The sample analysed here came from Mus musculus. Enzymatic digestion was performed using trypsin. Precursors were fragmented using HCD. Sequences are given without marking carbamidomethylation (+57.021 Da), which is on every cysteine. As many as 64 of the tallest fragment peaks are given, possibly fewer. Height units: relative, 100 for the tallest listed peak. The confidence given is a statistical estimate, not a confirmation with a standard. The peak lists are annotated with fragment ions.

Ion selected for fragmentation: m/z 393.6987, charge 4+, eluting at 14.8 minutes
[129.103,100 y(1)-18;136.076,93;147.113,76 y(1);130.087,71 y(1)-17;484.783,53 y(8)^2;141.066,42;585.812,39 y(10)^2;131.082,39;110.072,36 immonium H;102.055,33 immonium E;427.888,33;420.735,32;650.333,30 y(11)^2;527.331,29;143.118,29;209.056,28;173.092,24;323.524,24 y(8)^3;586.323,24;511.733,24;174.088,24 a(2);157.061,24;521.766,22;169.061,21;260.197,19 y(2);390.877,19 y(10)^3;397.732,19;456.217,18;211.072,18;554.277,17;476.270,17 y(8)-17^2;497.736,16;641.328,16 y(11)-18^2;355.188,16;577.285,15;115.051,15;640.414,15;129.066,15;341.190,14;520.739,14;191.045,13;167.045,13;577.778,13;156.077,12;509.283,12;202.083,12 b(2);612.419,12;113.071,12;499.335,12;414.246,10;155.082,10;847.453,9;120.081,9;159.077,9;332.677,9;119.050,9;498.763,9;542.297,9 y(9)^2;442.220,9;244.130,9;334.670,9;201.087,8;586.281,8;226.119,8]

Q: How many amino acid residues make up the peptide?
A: It has 14 residues.

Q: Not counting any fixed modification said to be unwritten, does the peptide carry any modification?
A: No, there is none to report.

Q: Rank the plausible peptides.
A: NSAESDGMRRAHIK (high, 99%)

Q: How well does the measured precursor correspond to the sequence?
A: The m/z should be 393.6981 in theory, so the error is +1.4 ppm.